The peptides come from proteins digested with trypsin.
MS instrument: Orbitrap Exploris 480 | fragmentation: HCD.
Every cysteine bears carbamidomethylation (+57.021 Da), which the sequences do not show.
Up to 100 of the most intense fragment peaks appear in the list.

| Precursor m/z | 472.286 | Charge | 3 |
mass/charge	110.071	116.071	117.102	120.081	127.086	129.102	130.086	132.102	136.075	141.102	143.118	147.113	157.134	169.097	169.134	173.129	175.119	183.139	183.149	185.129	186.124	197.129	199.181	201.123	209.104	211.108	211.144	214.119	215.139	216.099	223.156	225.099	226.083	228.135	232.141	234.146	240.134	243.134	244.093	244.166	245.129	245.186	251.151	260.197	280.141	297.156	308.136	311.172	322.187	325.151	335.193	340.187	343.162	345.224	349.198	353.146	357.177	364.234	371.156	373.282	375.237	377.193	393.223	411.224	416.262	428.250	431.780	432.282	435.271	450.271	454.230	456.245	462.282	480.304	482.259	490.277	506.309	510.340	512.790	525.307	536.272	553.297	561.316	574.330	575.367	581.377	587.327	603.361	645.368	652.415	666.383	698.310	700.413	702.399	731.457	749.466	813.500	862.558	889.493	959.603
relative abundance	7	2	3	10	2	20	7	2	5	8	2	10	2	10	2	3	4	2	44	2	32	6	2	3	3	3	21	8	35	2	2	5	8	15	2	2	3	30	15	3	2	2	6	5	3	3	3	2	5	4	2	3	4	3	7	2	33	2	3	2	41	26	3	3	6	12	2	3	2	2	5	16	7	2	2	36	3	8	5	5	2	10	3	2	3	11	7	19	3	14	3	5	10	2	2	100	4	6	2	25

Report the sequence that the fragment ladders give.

The neutral mass calculated from the precursor m/z 472.286 and charge 3+ is 1413.836 Da.

Reading the y ions from the C-terminus, with water plus a proton (19.018) as the start:
y1 147.113: +128.095 = K
y2 260.197: +113.084 = L/I
y3 373.282: +113.085 = L/I
y4 510.340: +137.058 = H
y5 581.377: +71.037 = A
y6 652.415: +71.038 = A
y7 749.466: +97.051 = P
y8 862.558: +113.092 = L/I
y9 959.603: +97.045 = P
Step from the last y ion to MH+: 455.24 = an open gap

b series, N-terminal end first, starting from the mass of a proton (1.007):
b2 243.134: +242.127 = perhaps E + L/I, or K + N (order unknown)
b3 357.177: +114.043 = N
b4 456.245: +99.068 = V
b5 553.297: +97.052 = P
b6 666.383: +113.086 = L/I

Sequence with mass gaps: [gap 242.127]NVPLPAAHLLK. Read L as L or I.

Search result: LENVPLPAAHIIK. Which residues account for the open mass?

The gap of 242.127 is LE, calculated 242.127.
The peptide's calculated mass is 1413.834 Da.

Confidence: 99%
Identified fragments:
* 110.07 = H immonium
* 129.10 = y(1)-H2O
* 130.09 = y(1)-NH3
* 141.10 = internal-PA-CO
* 147.11 = y(1)
* 169.10 = internal-PA
* 169.13 = internal-VP-CO
* 183.15 = internal-PL-CO
* 186.12 = internal-NV-CO
* 197.13 = internal-VP
* 209.10 = internal-AH
* 211.14 = internal-PL
* 214.12 = internal-NV
* 215.14 = a(2)
* 216.10 = internal-EN-CO
* 223.16 = internal-HI-CO
* 226.08 = internal-EN-H2O
* 240.13 = internal-PAA
* 243.13 = b(2)
* 244.09 = internal-EN
* 251.15 = internal-HI
* 260.20 = y(2)
* 280.14 = internal-AAH
* 311.17 = internal-NVP
* 322.19 = internal-AHI
* 325.15 = internal-ENV-H2O
* 343.16 = internal-ENV
* 357.18 = b(3)
* 364.23 = internal-HII
* 373.28 = y(3)
* 375.24 = y(7)^2+
* 377.19 = internal-PAAH
* 393.22 = internal-AAHI
* 428.25 = a(4)
* 431.78 = y(8)^2+
* 435.27 = internal-AHII
* 450.27 = internal-PLPAA
* 456.25 = b(4)
* 480.30 = y(9)^2+
* 490.28 = internal-PAAHI
* 510.34 = y(4)
* 525.31 = a(5)
* 536.27 = b(5)-NH3
* 553.30 = b(5)
* 581.38 = y(5)
* 587.33 = internal-PLPAAH
* 603.36 = internal-PAAHII
* 652.42 = y(6)
* 666.38 = b(6)
* 749.47 = y(7)
* 862.56 = y(8)
* 959.60 = y(9)